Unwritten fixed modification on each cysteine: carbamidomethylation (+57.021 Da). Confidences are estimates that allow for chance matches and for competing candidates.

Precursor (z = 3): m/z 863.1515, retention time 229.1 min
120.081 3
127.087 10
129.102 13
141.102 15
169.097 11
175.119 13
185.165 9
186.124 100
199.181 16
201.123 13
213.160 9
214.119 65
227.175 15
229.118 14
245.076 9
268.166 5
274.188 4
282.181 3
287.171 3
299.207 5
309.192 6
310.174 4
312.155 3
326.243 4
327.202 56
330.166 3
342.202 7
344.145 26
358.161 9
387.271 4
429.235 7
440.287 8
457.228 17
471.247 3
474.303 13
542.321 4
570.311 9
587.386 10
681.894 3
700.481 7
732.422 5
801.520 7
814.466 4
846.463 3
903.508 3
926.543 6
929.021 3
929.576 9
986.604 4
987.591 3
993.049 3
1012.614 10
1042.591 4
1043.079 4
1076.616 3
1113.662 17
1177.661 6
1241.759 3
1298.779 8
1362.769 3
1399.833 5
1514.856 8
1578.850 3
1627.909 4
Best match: NVLIVEDIIDTGKTM[Oxidation]QTLLSLVR (0.99)
Calculated monoisotopic mass: 2586.4302 Da
Share of listed intensity explained: 81%
Bonds covered: 16 of 22
Protein match: Hypoxanthine-guanine phosphoribosyltransferase (HPRT1, P00492)
Species: Homo sapiens
Neutral mass: 2586.433 Da
Annotated peaks:
- y1, 175.119
- y2, 274.188
- y3, 387.271
- y4, 474.303
- y5, 587.386
- y7, 801.520
- y8, 929.576
- y9, 1076.616
- y10, 1177.661
- y12, 1362.769
- y12(2+), 681.894
- y13(2+), 732.422
- y14, 1578.850
- y15(2+), 846.463
- b2, 214.119
- b3, 327.202
- b4, 440.287
- y9-CH4SO, 1012.614
- y10-CH4SO, 1113.662
- y11-CH4SO, 1241.759
- y12-CH4SO, 1298.779
- y13-CH4SO, 1399.833
- y14-CH4SO, 1514.856
- b3-H2O, 309.192
- b3-NH3, 310.174
- a2, 186.124
- a3, 299.207
- internal-VL-CO, 185.165
- internal-LI-CO, 199.181
- internal-LS, 201.123
- internal-VL, 213.160
- internal-LI, 227.175
- internal-VE, 229.118
- internal-ED, 245.076
- internal-TGK, 287.171
- internal-IDT-H2O, 312.155
- internal-VLI, 326.243
- internal-IDT, 330.166
- internal-IVE, 342.202
- internal-VED, 344.145
- internal-EDI, 358.161
- internal-IVED, 457.228
- internal-EDII, 471.247

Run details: The sample is from Homo sapiens. Experimental condition: strain: HUVEC (primary human umbilical vein endothelial cells); material: endothelial cells; treatment: interleukin 1-beta; extract: cytoplasmic fraction; method: Q Exactive, data-dependent acquisition, label-free. The proteins underwent trypsin digestion. Fragmentation: HCD.